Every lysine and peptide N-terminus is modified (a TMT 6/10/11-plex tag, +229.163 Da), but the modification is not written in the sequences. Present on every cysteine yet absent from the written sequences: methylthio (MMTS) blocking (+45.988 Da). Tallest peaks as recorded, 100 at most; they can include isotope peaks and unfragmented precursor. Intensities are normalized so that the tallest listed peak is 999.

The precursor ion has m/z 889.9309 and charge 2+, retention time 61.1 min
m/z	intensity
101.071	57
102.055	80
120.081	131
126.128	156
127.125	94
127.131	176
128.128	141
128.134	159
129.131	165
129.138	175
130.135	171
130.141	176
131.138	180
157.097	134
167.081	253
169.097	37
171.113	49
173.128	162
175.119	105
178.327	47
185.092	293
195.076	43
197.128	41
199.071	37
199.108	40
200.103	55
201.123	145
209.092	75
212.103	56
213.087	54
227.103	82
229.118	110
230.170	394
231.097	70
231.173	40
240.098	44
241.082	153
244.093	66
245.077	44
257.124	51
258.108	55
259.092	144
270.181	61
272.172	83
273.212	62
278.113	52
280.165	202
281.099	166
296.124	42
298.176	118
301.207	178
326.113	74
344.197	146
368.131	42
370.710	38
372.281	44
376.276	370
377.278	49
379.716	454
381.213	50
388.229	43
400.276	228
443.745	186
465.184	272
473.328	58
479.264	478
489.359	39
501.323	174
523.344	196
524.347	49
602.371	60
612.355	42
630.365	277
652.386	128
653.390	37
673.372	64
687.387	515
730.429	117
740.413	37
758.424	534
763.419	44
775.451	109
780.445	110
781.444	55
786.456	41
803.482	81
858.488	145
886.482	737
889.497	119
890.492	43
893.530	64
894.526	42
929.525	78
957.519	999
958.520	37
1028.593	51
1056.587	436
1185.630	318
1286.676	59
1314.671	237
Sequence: AVTEGAQAVEEPSIC
Estimated confidence: confident, 99%
Mods: only the fixed ones
Monoisotopic mass: 1777.8429 Da
Mass error: +2.4 ppm
Bond coverage: 13 of 14
Organism: Mus musculus
Measured neutral mass: 1777.847 Da
Peak assignments:
* 101.07 = imm Q
* 102.06 = imm E
* 126.13 = reporter ion
* 127.13 = reporter ion
* 127.13 = reporter ion
* 128.13 = reporter ion
* 128.13 = reporter ion
* 129.13 = reporter ion
* 129.14 = reporter ion
* 130.14 = reporter ion
* 130.14 = reporter ion
* 131.14 = reporter ion
* 157.10 = int(PS-28)
* 167.08 = int(PS-18)
* 171.11 = int(AV)
* 173.13 = int(VT-28)
* 185.09 = int(PS)
* 199.11 = int(EP-28)
* 200.10 = int(AQ)
* 201.12 = int(VT)
* 209.09 = int(EP-18)
* 213.09 = int(TE-18)
* 227.10 = int(EP)
* 229.12 = int(VE)
* 230.17 = whole tag
* 231.10 = int(TE)
* 231.17 = whole tag 13C
* 240.10 = int(EGA-18)
* 241.08 = int(EE-18)
* 257.12 = int(GAQ)
* 258.11 = int(EGA)
* 259.09 = int(EE)
* 273.21 = a1
* 280.17 = int(PSI-18)
* 281.10 = y2
* 298.18 = int(PSI)
* 301.21 = b1
* 368.13 = y3
* 372.28 = a2
* 400.28 = b2
* 465.18 = y4
* 473.33 = a3
* 501.32 = b3
* 602.37 = a4
* 612.36 = b4-18
* 630.37 = b4
* 687.39 = b5
* 730.43 = a6
* 740.41 = b6-18
* 758.42 = b6
* 858.49 = a7
* 886.48 = b7
* 929.53 = a8
* 957.52 = b8
* 958.52 = b8 13C
* 1028.59 = a9
* 1056.59 = b9
* 1185.63 = b10
* 1286.68 = a11
* 1314.67 = b11

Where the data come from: Sample: Mus musculus. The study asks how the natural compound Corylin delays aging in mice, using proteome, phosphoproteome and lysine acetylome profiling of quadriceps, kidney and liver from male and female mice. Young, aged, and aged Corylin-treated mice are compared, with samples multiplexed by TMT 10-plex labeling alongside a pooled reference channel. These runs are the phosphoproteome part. Sample details: strain: C57BL/6J; material: quadriceps muscle; extract: TiO2 phosphopeptide enrichment (acetyl-lysine flow-through); sex: male; mixed groups: young, aged, aged + Corylin, pooled reference. Protease: trypsin. Spectra were acquired on Orbitrap Fusion Lumos.